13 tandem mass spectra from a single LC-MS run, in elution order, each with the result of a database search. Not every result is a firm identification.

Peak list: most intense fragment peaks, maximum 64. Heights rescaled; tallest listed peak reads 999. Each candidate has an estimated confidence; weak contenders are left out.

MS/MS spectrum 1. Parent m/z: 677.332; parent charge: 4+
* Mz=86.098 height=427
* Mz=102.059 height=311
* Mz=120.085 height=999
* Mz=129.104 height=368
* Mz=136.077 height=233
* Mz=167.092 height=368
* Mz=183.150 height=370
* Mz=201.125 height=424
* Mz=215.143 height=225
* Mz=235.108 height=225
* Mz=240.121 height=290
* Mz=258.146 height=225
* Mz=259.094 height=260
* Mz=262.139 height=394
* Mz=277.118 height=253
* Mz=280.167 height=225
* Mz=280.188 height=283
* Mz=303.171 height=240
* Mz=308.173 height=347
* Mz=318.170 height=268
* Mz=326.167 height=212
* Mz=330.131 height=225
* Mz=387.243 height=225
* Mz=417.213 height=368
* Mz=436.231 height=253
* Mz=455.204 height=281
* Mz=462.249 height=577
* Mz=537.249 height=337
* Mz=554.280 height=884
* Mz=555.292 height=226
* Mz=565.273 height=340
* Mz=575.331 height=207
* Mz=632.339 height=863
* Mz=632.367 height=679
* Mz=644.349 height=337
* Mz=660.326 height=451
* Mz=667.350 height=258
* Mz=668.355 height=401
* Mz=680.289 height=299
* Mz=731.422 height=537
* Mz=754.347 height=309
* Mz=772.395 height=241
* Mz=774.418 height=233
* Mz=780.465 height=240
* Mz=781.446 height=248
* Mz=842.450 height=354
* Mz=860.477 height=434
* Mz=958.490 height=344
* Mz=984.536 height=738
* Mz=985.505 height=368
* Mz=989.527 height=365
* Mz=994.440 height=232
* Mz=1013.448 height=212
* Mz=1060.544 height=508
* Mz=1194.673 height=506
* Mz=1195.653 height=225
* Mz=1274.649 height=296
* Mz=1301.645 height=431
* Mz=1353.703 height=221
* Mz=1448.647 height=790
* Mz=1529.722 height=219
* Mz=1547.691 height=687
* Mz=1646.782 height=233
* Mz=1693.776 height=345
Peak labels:
262.139,y2
462.249,y4
575.331,y5
632.367,y6
731.422,y7
860.477,y8
989.527,y9
1060.544,y10
1547.691,b13
1646.782,b14
308.173,y6-NH3^2+
842.450,y8-H2O
1529.722,b13-H2O
326.167,int(PDL)
86.098,imm L/I
136.077,imm Y
Best match: YMQENGKEPDLELVAEEVGLSLDK 90%
Source protein: RNA polymerase sigma factor SigA (sigA, A0A1A9HD57)

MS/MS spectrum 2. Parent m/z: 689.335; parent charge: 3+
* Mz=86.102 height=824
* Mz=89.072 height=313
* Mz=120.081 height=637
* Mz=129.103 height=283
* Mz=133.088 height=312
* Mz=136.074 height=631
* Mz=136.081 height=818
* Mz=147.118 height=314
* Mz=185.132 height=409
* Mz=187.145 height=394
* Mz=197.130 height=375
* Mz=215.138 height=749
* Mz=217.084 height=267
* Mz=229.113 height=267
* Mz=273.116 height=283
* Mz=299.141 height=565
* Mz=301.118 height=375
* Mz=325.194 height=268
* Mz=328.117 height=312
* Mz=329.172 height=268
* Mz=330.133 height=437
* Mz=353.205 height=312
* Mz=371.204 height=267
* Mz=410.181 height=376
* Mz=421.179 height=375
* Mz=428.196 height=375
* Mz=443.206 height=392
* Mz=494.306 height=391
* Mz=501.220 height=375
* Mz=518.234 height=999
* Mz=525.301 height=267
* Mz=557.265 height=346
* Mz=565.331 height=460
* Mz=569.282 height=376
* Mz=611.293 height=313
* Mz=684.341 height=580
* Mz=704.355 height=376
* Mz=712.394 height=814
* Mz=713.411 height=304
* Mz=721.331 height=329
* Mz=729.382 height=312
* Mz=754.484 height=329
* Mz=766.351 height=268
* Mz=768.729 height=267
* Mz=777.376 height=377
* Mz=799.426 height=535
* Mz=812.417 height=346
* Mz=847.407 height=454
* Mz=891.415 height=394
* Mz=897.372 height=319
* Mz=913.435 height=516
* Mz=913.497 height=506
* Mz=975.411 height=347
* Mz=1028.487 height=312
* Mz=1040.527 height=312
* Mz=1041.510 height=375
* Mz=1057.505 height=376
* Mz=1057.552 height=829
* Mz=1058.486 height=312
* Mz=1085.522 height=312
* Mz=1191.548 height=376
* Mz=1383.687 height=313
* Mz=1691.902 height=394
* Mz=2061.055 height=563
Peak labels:
611.293,y4
421.179,y6^2+
684.341,y10^2+
777.376,y12^2+
812.417,b7
136.074,imm Y
Best match: NLERGELVKWDDLYC[Carbamidomethyl]R 90%
Source protein: Helicase (F7209_07955, A0ABD6HK16)

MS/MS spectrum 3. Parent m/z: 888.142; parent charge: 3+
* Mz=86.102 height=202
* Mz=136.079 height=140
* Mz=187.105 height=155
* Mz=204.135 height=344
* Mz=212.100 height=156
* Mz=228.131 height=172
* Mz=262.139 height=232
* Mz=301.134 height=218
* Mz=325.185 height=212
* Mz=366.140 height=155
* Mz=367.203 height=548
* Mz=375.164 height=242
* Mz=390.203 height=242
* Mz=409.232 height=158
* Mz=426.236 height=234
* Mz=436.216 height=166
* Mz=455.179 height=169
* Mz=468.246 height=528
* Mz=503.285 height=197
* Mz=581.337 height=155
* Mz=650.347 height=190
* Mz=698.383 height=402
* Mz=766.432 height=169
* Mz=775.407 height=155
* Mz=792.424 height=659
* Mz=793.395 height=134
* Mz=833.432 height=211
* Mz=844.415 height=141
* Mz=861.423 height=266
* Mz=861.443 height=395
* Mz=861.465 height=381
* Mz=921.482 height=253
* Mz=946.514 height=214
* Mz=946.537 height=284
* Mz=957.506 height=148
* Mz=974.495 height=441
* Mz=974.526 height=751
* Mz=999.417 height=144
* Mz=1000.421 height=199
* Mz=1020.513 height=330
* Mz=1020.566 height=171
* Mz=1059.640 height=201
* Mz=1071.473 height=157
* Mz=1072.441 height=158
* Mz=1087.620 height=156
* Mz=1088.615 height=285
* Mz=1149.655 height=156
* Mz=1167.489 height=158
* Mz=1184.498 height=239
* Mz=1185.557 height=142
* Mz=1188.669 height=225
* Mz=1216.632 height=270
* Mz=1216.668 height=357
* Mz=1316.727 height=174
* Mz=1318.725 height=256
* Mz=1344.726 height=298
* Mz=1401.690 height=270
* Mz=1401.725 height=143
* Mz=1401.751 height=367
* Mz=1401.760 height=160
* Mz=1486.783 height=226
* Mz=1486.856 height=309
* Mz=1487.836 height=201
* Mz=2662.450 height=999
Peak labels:
204.135,y2
367.203,y3
468.246,y4
581.337,y5
792.424,y7
921.482,y8
1318.725,y12
698.383,b6
861.443,b7
974.526,b8
1087.620,b9
1216.668,b10
1344.726,b11
1401.725,b12
187.105,y2-NH3
775.407,y7-NH3
844.415,b7-NH3
957.506,b8-NH3
946.537,a8
1188.669,a10
1316.727,a11
2662.450,precursor
325.185,int(PNL)
426.236,int(PNLT)
Best match: EDRLLAYLLEQGIKVEPNLTYGK 98%
Source protein: Lysine--tRNA ligase (lysS, P56126)

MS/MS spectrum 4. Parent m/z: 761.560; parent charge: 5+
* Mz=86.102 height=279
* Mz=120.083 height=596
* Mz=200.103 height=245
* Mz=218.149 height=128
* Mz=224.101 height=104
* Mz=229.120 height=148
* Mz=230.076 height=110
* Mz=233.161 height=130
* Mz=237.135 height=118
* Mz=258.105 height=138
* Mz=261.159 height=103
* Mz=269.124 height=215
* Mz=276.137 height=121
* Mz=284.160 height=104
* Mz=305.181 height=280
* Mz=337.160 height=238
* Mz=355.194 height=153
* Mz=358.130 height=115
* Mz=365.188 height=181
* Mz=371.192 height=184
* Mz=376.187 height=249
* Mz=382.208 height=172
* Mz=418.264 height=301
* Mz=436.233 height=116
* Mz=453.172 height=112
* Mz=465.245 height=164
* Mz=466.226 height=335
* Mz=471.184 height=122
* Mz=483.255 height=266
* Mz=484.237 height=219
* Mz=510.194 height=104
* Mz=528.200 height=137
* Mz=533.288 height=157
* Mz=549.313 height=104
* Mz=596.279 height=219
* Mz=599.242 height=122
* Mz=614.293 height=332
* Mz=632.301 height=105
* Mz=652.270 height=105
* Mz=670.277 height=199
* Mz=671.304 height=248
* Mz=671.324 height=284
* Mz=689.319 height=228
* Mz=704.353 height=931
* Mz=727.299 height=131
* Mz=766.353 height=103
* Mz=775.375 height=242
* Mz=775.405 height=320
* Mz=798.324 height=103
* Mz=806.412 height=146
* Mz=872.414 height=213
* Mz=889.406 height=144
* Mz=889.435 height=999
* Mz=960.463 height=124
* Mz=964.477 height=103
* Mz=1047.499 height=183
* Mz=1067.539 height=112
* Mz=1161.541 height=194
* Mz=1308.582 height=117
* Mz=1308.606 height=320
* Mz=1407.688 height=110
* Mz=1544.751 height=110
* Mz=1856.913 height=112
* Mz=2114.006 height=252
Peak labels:
218.149,y2
305.181,y3
418.264,y4
533.288,y5
704.353,y7
775.405,y8
889.435,y9
960.463,y10
1047.499,y11
1161.541,y12
1308.606,y13
1407.688,y14
1544.751,y15
872.414,y17^2+
1856.913,y18
964.477,y19^2+
2114.006,y21
200.103,b2
269.124,b3-H2O
230.076,int(ND)
233.161,int(FL-CO)
237.135,int(HV)
258.105,int(DAA)
261.159,int(FL)
337.160,int(AQH)
358.130,int(AGND)
365.188,int(QHV)
371.192,int(LDAA)
376.187,int(FLD)
120.083,imm F
Best match: QASVTM[Oxidation]GPSGNGGAAGAFLDAALAQHVFNSANAGNDLSAK 90%
Source protein: Hop family adhesin AlpB (alpB, A0A7K1P1C6)

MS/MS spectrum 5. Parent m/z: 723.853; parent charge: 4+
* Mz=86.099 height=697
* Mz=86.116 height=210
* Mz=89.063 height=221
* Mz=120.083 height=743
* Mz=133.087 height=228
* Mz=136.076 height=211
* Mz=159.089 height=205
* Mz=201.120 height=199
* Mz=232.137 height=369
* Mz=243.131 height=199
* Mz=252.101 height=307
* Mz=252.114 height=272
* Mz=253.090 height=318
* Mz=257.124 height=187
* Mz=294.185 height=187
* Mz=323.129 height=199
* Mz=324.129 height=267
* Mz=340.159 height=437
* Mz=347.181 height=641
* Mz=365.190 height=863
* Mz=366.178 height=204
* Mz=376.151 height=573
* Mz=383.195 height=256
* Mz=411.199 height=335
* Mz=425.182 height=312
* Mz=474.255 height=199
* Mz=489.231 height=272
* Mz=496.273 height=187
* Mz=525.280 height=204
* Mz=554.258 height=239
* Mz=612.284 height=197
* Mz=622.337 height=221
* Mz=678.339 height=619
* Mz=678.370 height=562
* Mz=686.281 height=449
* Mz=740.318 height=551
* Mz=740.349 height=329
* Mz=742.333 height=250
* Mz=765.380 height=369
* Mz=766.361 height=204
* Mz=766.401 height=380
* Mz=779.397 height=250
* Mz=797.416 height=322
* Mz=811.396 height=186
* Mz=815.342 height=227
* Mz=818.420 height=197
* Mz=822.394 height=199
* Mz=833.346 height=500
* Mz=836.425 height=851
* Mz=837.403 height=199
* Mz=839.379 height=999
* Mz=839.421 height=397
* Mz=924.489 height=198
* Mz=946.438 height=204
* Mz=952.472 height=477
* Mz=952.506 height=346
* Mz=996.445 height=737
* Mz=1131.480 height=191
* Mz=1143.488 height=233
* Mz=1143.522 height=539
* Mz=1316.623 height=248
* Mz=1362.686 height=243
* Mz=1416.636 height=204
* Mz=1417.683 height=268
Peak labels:
232.137,y2
474.255,y4
678.370,y6
765.380,y7
383.195,y7^2+
836.425,y8
996.445,y9
1143.522,y10
1416.636,y13
365.190,b3
740.349,b6
839.421,b7
952.472,b8
525.280,b9^2+
1362.686,b13
818.420,y8-H2O
347.181,b3-H2O
822.394,b7-NH3
411.199,b7-H2O^2+
924.489,a8
243.131,int(LE)
257.124,int(ANA)
340.159,int(PGAN)
376.151,int(PYD)
489.231,int(IPYD)
86.099,imm L/I
120.083,imm F
136.076,imm Y
Best match: HNIPYDVLPGANALTTAFC[Carbamidomethyl]ASGFLEGR picked at isotope +1 90%

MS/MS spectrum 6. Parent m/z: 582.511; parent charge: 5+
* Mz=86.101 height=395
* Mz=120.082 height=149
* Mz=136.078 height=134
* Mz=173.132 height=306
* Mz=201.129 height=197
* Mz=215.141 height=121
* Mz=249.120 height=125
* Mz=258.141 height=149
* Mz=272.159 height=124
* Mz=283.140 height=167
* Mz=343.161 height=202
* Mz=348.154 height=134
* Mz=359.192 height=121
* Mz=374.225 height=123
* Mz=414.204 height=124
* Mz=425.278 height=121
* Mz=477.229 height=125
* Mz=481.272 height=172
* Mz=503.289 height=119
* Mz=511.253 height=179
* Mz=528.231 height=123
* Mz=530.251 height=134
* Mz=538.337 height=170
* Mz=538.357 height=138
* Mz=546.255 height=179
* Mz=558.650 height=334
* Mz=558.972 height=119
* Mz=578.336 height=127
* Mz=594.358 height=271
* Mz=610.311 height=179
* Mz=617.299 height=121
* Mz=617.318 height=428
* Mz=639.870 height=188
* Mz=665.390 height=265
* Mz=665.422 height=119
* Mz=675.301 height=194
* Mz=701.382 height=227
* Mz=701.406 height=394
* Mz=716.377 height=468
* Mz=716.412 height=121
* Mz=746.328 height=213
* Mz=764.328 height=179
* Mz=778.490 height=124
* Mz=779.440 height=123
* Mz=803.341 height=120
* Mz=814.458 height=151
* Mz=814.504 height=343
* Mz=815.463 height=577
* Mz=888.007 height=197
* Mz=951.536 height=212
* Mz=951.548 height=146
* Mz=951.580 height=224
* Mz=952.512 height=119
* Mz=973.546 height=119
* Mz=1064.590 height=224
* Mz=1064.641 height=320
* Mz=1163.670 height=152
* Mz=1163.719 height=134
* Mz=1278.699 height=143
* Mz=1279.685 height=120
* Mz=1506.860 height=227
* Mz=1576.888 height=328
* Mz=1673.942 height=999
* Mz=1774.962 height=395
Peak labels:
538.337,y4
701.406,y5
814.504,y6
951.548,y7
1064.641,y8
1163.719,y9
639.870,y10^2+
1576.888,y13
1673.942,y14
558.650,y14^3+
1774.962,y15
888.007,y15^2+
477.229,b4
1064.590,y19-NH3^2+
530.251,b5-H2O
617.299,b6-H2O
746.328,b7-H2O
258.141,int(ISG)
272.159,int(GIT)
283.140,int(PAN)
343.161,int(NLD)
348.154,int(FEA)
359.192,int(SGIT)
120.082,imm F
136.078,imm Y
Best match: SLFEASEISGITPANLDVLHLYIHLR 90%
Source protein: tRNA uridine 5-carboxymethylaminomethyl modification enzyme MnmG (mnmG, P56138)

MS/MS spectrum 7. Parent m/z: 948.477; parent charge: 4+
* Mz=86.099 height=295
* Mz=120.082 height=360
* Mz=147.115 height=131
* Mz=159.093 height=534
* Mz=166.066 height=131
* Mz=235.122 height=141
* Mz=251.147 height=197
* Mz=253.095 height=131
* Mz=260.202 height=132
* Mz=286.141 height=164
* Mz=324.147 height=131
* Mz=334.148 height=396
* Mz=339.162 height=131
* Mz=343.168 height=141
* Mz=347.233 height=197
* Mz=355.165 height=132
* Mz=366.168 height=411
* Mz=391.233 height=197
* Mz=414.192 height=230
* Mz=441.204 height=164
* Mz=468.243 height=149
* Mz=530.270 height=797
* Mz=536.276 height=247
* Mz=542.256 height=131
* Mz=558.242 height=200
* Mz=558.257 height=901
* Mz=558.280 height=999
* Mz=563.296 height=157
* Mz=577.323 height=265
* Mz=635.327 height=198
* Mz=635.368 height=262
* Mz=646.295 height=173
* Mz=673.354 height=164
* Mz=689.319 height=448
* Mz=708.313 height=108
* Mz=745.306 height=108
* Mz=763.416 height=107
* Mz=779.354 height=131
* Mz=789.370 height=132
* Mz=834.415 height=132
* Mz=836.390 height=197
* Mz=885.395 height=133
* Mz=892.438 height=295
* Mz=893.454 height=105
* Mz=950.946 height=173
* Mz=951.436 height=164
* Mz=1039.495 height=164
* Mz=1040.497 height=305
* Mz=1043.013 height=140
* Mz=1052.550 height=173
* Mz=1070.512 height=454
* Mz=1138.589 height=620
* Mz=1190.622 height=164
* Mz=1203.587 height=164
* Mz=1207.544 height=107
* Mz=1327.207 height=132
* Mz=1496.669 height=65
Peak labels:
147.115,y1
347.233,y3
563.296,y5
836.390,y8
1070.512,y10
1207.544,y11
950.946,y18^2+
1043.013,y20^2+
251.147,b2
366.168,b3
536.276,b5
763.416,b7
892.438,b8
1039.495,b9
1138.589,b10
414.192,int(GVQE)
86.099,imm L/I
120.082,imm F
Best match: IHDLGVQEFVIINDLALGHDASIIHSFSADSESLK 90%

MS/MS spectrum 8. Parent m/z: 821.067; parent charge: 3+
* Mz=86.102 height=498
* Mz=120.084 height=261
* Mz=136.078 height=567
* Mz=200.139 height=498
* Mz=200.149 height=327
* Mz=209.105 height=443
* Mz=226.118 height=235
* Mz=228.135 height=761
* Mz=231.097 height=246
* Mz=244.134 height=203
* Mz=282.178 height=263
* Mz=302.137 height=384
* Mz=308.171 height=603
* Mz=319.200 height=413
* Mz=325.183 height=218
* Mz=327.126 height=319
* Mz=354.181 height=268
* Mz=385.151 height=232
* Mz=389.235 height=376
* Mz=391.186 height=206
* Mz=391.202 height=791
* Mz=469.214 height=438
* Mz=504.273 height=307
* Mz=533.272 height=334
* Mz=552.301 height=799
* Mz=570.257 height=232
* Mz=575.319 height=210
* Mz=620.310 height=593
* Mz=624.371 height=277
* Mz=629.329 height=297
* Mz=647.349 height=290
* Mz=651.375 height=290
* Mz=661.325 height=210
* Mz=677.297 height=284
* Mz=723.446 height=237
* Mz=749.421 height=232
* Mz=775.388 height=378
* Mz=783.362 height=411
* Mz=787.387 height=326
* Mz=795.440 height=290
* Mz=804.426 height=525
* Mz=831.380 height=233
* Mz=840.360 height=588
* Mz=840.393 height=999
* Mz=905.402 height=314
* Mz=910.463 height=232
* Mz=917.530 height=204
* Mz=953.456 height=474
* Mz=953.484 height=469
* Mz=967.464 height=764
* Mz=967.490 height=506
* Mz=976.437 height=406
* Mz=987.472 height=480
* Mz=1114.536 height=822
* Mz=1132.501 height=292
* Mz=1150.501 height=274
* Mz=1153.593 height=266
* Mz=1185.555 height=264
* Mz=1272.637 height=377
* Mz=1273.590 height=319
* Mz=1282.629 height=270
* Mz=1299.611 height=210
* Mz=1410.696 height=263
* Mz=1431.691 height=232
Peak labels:
389.235,y3
552.301,y4
651.375,y5
795.440,y7
910.463,y8
967.464,y9
1114.536,y10
1185.555,y11
228.135,b2
391.202,b3
504.273,b4
575.319,b5
775.388,b7
629.329,b6-NH3
987.472,b9-H2O
200.139,a2
136.078,imm Y
Best match: NLYLAAETEALSAFGDGSVYLEK 99%

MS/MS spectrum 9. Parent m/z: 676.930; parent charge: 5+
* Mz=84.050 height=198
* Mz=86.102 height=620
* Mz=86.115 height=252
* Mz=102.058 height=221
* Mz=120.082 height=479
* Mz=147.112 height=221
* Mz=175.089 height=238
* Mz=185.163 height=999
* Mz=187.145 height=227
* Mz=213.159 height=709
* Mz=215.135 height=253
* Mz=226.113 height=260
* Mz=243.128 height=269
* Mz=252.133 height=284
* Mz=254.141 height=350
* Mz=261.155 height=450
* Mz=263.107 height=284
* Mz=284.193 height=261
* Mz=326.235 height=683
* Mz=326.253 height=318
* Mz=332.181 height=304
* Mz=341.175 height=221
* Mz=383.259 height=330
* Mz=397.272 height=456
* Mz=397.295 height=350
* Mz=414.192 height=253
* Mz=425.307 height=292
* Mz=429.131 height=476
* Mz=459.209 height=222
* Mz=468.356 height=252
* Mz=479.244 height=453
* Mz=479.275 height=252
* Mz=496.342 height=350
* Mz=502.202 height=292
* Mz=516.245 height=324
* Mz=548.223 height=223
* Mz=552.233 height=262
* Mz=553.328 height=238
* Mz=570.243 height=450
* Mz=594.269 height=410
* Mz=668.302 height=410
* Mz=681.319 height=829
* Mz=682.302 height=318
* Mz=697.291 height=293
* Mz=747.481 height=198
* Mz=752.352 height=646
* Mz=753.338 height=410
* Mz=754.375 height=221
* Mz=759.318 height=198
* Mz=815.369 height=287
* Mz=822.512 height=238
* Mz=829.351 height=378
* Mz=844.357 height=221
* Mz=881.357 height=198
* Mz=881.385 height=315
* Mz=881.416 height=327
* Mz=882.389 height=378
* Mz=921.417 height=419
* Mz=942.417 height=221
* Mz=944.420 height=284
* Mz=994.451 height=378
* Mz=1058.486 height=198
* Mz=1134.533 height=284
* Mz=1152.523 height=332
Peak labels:
147.112,y1
261.155,y2
681.319,y6
213.159,b2
425.307,b4
496.342,b5
822.512,b9
921.417,y16-NH3^2+
747.481,b8-H2O
185.163,a2
468.356,a5
120.082,imm F
Best match: VILVAPTAGAGDLQTDWEDFLGTLESSDFANK 60%

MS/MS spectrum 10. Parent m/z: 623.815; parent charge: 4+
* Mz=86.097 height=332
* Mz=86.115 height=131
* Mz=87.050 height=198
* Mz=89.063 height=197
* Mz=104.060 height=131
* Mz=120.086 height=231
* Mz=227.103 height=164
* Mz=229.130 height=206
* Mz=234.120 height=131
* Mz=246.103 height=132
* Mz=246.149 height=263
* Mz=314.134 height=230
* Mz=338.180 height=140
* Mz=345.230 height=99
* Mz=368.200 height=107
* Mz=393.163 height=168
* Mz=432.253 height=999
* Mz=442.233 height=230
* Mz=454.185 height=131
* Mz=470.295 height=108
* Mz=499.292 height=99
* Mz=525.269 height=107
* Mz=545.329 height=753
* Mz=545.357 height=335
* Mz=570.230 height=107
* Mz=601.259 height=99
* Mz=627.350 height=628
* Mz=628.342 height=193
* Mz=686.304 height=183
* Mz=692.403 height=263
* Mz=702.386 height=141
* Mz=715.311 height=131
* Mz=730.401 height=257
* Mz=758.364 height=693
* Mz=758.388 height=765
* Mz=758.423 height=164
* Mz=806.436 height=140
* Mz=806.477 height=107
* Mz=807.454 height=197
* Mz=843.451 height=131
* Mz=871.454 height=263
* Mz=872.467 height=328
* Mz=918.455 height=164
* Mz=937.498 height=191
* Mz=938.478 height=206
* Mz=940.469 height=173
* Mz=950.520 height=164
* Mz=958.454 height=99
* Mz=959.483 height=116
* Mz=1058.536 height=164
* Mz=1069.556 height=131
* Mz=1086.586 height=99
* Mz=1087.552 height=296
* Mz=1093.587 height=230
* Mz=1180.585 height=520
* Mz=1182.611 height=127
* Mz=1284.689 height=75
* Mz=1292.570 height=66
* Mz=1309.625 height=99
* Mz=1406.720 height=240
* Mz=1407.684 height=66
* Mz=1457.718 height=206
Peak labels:
345.230,y3
432.253,y4
692.403,y6
806.436,y7
937.498,y8
1093.587,y10
1406.720,y13
627.350,b5
758.388,b6
871.454,b7
229.130,y2-NH3
1180.585,y21-NH3^2+
1069.556,b9-NH3
314.134,int(PES)
393.163,int(MNF)
86.097,imm L/I
Best match: DRLLEMISQPESGVMNFLSVAR 90%

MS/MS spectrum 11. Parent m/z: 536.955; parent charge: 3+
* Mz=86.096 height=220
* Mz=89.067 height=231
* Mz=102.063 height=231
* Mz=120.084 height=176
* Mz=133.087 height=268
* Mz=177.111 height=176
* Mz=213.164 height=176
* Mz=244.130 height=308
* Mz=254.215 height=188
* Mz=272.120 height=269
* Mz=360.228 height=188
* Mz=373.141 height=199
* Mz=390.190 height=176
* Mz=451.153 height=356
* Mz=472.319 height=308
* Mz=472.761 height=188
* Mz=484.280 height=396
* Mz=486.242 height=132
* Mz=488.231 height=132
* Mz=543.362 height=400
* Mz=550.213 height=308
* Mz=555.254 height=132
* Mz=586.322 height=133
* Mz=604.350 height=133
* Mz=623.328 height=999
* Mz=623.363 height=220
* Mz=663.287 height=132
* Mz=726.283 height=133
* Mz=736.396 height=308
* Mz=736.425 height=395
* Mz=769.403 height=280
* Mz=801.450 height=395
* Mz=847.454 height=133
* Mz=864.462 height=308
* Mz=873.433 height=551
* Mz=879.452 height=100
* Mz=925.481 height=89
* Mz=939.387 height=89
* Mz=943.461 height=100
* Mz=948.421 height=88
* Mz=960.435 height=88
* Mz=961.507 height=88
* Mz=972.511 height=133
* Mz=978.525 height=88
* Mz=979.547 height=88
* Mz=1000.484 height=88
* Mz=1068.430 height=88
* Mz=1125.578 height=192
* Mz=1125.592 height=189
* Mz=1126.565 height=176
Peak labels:
623.328,y5
736.425,y6
978.525,y8
1125.592,y9
272.120,b3
484.280,b5
873.433,b8
847.454,y7-NH3
961.507,y8-NH3
244.130,a3
360.228,int(LVF)
86.096,imm L/I
120.084,imm F
Best match: DGVLVFNQISEFLK 90%

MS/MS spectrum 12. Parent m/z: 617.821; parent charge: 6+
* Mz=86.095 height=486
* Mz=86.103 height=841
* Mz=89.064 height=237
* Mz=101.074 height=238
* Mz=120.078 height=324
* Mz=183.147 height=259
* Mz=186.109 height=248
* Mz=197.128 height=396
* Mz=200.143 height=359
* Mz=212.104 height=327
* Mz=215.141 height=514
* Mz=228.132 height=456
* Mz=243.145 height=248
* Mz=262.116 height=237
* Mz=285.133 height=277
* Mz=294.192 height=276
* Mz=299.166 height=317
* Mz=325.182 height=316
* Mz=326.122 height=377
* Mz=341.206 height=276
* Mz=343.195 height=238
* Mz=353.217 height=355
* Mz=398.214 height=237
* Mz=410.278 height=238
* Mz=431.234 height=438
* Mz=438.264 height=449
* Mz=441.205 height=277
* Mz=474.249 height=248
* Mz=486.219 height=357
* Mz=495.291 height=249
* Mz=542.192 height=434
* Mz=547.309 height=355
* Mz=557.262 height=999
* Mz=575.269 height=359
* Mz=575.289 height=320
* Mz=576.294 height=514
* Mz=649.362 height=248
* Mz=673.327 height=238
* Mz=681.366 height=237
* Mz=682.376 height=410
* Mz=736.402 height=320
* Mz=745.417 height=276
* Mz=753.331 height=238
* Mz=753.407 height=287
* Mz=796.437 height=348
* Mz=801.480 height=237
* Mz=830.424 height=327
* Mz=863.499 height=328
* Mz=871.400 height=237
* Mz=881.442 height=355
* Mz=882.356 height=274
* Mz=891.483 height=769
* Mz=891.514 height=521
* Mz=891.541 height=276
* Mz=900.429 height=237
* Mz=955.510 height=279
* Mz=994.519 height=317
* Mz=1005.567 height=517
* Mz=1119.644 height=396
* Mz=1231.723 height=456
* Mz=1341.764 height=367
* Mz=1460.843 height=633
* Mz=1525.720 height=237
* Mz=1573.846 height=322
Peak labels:
431.234,y3
681.366,y5
891.514,y7
1005.567,y8
1231.723,y10
1460.843,y12
796.437,y13^2+
575.289,b5
1573.846,y13-H2O
557.262,b5-H2O
881.442,b8-H2O
994.519,b9-H2O
215.141,a2
343.195,int(TIQ)
398.214,int(LHF)
86.095,imm L/I
120.078,imm F
Best match: EIFNAPLNIIANPNC[Carbamidomethyl]STIQMTQILNPLHLHFK 60%

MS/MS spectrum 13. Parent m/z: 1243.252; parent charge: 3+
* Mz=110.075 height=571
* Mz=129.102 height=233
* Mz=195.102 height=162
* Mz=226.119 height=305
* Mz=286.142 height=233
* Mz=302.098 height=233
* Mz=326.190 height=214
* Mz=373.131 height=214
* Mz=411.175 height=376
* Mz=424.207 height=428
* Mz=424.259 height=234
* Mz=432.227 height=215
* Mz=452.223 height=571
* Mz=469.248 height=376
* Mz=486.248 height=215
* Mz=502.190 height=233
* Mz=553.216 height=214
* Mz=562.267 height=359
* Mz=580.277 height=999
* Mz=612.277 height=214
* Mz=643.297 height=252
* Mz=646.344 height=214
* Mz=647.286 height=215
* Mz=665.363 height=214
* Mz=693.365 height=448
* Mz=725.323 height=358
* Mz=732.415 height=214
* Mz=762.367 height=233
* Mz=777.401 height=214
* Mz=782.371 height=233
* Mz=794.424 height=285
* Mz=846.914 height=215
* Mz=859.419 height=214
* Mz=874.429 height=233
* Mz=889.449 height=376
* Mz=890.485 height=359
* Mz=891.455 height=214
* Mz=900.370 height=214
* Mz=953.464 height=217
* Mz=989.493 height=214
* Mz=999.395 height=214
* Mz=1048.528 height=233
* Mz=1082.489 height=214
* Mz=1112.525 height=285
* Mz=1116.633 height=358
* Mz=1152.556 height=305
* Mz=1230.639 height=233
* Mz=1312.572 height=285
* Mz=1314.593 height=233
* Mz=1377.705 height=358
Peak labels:
646.344,y6
889.449,y8
1230.639,y11
1377.705,y12
452.223,b5
580.277,b6
693.365,b7
794.424,b8
1152.556,b12
1312.572,b13
725.323,b14^2+
226.119,b3-H2O
562.267,b6-H2O
777.401,b8-NH3
129.102,a2
665.363,a7
302.098,int(DEG)
373.131,int(DEGA)
411.175,int(C[Carbamidomethyl]HL)
486.248,int(LKDE)
Best match: GVSAHQITTGEAC[Carbamidomethyl]HLEASMIEGAFDLLKDEGALEK 90%
Source protein: Hydrogenase/urease maturation factor HypB (hypB, O25560)

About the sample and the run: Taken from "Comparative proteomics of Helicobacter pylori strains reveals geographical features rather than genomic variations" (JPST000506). Experimental condition: organism: Helicobacter pylori. The sample was digested using trypsin.